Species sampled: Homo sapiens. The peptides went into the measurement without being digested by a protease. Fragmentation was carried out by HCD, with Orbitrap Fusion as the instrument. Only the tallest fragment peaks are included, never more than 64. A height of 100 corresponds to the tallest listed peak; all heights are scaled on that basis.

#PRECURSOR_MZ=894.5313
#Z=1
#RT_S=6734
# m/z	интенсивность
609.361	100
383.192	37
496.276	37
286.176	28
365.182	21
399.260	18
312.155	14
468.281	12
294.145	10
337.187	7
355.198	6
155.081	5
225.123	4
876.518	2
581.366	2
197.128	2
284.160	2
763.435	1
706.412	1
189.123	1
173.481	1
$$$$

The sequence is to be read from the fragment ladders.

The precursor sits at m/z 894.5313 with charge 1+, so the neutral mass is 893.524 Da.

y ladder as read from the C-terminus, with water plus a proton (19.018) as the base:
y2 189.123: +170.105 = perhaps A + V, or G + L/I (order unknown)
y3 286.176: +97.053 = P
y4 399.260: +113.084 = L/I
Between the last y ion and the whole peptide (MH+): 495.27 = a gap that this step does not resolve

Beginning at a proton (1.007), read the b ions from the N-terminus:
b(n) 225.123: +224.116 = a gap that this step does not resolve
b(n) 312.155: +87.032 = S
b(n) 383.192: +71.037 = A
b(n) 496.276: +113.084 = L/I
b(n) 609.361: +113.085 = L/I
b(n) 706.412: +97.051 = P
b(n) 763.435: +57.023 = G
Difference between MH+ less water and the last b ion: 113.09 = L/I

Sequence with mass gaps: [gap 224.116]SALLPGL. Any L could be I.

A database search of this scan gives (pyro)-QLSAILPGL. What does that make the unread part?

224.116 = (pyro)-QL (calculated 224.116)
Calculated mass 893.522 Da; observed 893.524 Da.

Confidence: 0.99
Ion assignments:
m/z 609.361: b6
m/z 383.192: b4
m/z 496.276: b5
m/z 286.176: y3
m/z 365.182: b4-H2O
m/z 399.260: y4
m/z 312.155: b3
m/z 468.281: a5
m/z 355.198: a4
m/z 155.081: PG internal
m/z 225.123: b2
m/z 876.518: parent-H2O
m/z 581.366: a6
m/z 197.128: a2
m/z 284.160: a3
m/z 763.435: b8
m/z 706.412: b7
m/z 189.123: y2